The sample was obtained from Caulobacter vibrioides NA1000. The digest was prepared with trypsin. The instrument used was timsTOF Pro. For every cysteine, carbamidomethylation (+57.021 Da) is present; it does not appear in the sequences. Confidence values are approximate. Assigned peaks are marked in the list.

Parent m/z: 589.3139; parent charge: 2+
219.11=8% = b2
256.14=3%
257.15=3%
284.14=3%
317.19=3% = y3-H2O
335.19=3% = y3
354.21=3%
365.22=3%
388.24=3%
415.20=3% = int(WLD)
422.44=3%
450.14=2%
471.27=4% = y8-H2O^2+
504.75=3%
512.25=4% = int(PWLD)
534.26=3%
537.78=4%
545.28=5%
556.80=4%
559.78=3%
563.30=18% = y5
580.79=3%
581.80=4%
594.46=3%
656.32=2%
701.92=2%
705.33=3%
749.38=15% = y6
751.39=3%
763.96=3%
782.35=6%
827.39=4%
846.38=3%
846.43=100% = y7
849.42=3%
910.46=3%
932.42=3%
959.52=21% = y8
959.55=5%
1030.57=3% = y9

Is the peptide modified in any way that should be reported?
Negative.

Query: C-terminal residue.
Lysine (K)

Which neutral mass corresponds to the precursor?
1176.613 Da, i.e. (m/z − 1.00728) × 2.

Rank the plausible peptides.
FALPWLDTSK, 99%

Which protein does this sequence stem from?
Cytochrome b (CCNA_00506, A0A0H3C607), residues 319 to 328.